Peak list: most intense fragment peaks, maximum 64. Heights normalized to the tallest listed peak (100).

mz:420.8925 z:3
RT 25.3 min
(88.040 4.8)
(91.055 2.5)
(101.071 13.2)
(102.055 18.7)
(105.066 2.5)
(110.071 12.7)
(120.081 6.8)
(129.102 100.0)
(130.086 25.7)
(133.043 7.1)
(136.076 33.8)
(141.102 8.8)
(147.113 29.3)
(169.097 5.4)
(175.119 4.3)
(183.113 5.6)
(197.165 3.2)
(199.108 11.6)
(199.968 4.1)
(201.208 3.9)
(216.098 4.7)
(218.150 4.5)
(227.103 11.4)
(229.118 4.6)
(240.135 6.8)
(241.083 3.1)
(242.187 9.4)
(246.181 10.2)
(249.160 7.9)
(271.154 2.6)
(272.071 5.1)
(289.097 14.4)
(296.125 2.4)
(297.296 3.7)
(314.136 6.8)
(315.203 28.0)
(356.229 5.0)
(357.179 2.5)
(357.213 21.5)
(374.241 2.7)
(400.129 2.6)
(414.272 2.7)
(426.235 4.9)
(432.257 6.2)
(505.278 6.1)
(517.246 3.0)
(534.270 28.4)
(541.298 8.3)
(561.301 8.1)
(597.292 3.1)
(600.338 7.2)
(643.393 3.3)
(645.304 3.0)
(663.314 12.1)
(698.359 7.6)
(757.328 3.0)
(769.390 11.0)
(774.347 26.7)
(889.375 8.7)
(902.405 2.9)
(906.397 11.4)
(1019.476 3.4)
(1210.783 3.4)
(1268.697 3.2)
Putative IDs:
* IKIDQEC[Carbamidomethyl]QVK (0.99)
Modified residues: carbamidomethylation on C7; Molecular formula: C53H93N15O18S; Calculated monoisotopic mass: 1259.6544 Da; Share of listed intensity explained: 54%; Bond coverage: 7 of 9; Residues whose order the peaks leave open: I1-K2, D4-Q5
Peak labels: 88.040 is immonium D, 101.071 is immonium Q, 102.055 is immonium E, 129.102 is y1-H2O, 130.086 is y1-NH3, 133.043 is immonium C(cam), 147.113 is y1, 242.187 is b2, 246.181 is y2, 356.229 is y3-H2O, 357.179 is internal IDQ, 357.213 is y3-NH3, 374.241 is y3, 517.246 is y4-NH3, 534.270 is y4, 645.304 is y5-H2O, 663.314 is y5, 774.347 is y6-NH3, 889.375 is y7-NH3, 906.397 is y7, 1019.476 is y8

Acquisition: The sample was taken from Schistosoma mansoni. Recorded for this sample: material: esophageal fragment; time: adult, 45 days after mouse infection. Cleaved with trypsin.